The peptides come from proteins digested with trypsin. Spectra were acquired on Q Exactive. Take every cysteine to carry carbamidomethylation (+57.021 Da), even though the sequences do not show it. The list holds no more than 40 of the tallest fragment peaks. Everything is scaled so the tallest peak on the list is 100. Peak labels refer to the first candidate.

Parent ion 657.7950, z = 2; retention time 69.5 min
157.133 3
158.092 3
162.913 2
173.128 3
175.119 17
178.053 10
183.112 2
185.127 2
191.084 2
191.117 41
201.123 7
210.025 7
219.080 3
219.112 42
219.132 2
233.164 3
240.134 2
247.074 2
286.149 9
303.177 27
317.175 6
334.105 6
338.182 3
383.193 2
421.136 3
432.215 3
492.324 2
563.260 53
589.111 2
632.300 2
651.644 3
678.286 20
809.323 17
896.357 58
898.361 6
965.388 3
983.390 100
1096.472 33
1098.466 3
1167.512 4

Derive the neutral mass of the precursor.
With 1.00728 as the proton mass, (m/z − 1.00728) × 2 = 1313.575 Da.

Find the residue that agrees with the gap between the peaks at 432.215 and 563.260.
The spacing of 131.045 matches methionine (M), whose residue mass is 131.040.

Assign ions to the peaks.
175.119 -> y_1; 303.177 -> y_2; 432.215 -> y_3; 563.260 -> y_4; 678.286 -> y_5; 809.323 -> y_6; 896.357 -> y_7; 983.390 -> y_8; 1096.472 -> y_9; 1167.512 -> y_10; 219.112 -> b_2; 158.092 -> y_1-NH3; 286.149 -> y_2-NH3; 965.388 -> y_8-H2O; 191.117 -> a_2; 157.133 -> internal AL-CO; 173.128 -> internal LS-CO; 183.112 -> internal LS-H2O; 185.127 -> internal AL; 191.084 -> internal SM-CO; 201.123 -> internal LS; 219.080 -> internal SM; 247.074 -> internal MD; 334.105 -> internal SMD; 421.136 -> internal SSMD

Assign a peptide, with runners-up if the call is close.
FALSSMDMEQR
Match probability: 99%

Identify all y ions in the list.
y1, y2, y3, y4, y5, y6, y7, y8, y9 and y10.

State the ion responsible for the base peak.
The peak at m/z 983.390 is y_8: the last 8 residues (SSMDMEQR), charge 1+.

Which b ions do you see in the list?
b2.